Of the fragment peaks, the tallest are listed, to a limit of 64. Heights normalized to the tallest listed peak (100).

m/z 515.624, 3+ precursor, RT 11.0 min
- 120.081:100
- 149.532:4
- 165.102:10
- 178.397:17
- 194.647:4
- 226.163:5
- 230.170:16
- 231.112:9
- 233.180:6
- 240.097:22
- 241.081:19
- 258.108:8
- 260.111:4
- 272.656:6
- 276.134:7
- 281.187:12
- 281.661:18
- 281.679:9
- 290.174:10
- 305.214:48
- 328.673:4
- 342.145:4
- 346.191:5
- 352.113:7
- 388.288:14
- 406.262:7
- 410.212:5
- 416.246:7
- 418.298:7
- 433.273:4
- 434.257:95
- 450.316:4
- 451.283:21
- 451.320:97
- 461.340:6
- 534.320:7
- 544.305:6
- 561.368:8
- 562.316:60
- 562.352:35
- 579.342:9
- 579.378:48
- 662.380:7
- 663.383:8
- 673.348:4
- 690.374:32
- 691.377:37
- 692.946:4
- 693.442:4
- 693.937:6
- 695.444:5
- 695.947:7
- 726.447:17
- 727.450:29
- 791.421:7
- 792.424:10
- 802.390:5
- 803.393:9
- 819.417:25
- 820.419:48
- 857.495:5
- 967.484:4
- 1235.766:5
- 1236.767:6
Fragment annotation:
mz,ion
451.320,y1 +K(tmtpro)
226.163,y1^2
579.378,y2 +Q
726.447,y3 +F
434.257,b1 +(tmtpro)-E
562.316,b2 +Q
690.374,b3 +Q
819.417,b4 +E
561.368,y2-H2O
562.352,y2-NH3
281.679,y2-NH3^2
544.305,b2-H2O
673.348,b3-NH3
802.390,b4-NH3
406.262,a1
534.320,a2
662.380,a3
791.421,a4
240.097,internal QE-H2O
258.108,internal QE
276.134,internal FQ
120.081,imm(F)
305.214,tag ion
Candidate: (tmtpro)-EQQEFQK(tmtpro)
Certainty: 99%
PTMs: a TMTpro tag on the N-terminus and a TMTpro tag on K7
Elemental formula: C56[13C]14H111N13[15N]4O21
Theoretical neutral mass: 1543.8492 Da
Matched intensity: 61%
Cleavages seen: 6 of 6
Taxon: Saccharomyces cerevisiae
Precursor neutral mass: 1543.850 Da
Order not shown by the fragments: none

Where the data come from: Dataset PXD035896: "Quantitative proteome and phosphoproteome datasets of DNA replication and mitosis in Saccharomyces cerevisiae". The sample derives from Saccharomyces cerevisiae. Sample details: strain: W303; material: cells; genotype: wild type; medium: YEPD (yeast extract, peptone, glucose); method: TMT isobaric labelling. The enzyme used for digestion was trypsin. Fragmentation = HCD.